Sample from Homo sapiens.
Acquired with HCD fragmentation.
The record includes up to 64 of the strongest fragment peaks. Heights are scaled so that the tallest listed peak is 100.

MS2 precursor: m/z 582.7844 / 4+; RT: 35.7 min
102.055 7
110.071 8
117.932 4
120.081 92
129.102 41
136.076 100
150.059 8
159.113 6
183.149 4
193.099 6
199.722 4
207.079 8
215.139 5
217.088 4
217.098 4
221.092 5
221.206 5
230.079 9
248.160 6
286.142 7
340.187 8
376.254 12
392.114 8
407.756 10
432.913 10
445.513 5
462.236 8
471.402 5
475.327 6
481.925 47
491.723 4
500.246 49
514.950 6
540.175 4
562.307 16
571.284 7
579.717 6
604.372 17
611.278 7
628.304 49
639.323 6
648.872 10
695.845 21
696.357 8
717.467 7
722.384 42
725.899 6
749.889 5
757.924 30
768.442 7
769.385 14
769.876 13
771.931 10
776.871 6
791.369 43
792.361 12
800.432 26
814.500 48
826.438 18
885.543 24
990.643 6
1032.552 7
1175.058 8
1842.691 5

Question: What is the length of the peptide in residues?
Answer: 21 amino acid residues.

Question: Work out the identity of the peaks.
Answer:
102.055  Imm-E
120.081  Imm-F
129.102  y1-H2O
136.076  Imm-Y
159.113  y4^3
193.099  internal GY-CO
221.092  internal GY
230.079  internal ND
248.160  y2
286.142  b6^2
340.187  internal PIE
376.254  y3
392.114  internal DEM[Oxidation]
407.756  y7^2
475.327  y4
500.246  b5
571.284  b6
604.372  y5
611.278  b7-NH3
628.304  b7
695.845  y12^2
769.385  y13^2
791.369  b8
814.500  y7
885.543  y8

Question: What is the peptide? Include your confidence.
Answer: KAANDAGYFNDEM[Oxidation]APIEVKTK [99%]

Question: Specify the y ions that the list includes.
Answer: y2, y3, y4, y5, y7, y8, y12 and y13.